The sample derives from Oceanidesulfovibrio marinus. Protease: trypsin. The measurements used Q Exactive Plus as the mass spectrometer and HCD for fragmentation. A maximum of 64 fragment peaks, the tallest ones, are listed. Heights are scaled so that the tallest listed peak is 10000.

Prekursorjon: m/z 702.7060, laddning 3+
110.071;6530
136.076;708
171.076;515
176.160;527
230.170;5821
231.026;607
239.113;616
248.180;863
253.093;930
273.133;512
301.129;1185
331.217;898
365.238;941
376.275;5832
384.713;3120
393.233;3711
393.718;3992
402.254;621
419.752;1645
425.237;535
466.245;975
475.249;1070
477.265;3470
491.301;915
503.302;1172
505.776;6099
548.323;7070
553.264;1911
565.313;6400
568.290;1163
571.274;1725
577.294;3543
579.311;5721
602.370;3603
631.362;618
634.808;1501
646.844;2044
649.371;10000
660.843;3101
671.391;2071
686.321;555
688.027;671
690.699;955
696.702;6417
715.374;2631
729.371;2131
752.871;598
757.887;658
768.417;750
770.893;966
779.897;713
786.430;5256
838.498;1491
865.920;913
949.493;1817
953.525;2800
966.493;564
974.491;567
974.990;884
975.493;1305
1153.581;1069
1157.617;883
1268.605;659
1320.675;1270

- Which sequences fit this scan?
  [TMT6plex]-TATVVHDGFYHTGDK[TMT6plex]
Confidence: 0.99

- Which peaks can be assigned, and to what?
  376.275 y1, 491.301 y2, 548.323 y3, 649.371 y4, 786.430 y5, 393.718 y5^2, 949.493 y6, 475.249 y6^2, 1153.581 y8, 577.294 y8^2, 1268.605 y9, 634.808 y9^2, 752.871 y11^2, 331.217 b1, 402.254 b2, 503.302 b3, 602.370 b4, 838.498 b6, 419.752 b6^2, 953.525 b7, 477.265 b7^2, 505.776 b8^2, 1157.617 b9, 579.311 b9^2, 1320.675 b10, 660.843 b10^2, 729.371 b11^2, 779.897 b12^2, 865.920 b14^2, 631.362 y4-H2O, 768.417 y5-H2O, 384.713 y5-H2O^2, 466.245 y6-H2O^2, 568.290 y8-H2O^2, 770.893 b12-H2O^2, 696.702 parent-H2O^3, 239.113 int HT, 253.093 int HD, 273.133 int YH-CO, 301.129 int YH, 110.071 imm H, 136.076 imm Y, 230.170 tag ion

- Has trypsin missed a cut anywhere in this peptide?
  The peptide contains none.

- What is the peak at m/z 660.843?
  It is b10^2 at m/z 660.843: the first 10 residues (TATVVHDGFY), charge 2+.

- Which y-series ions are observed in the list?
  y1, y2, y3, y4, y5, y6, y8, y9 and y11.

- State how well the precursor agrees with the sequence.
  The theoretical value, m/z 702.7055, yields a relative error of +0.7 ppm.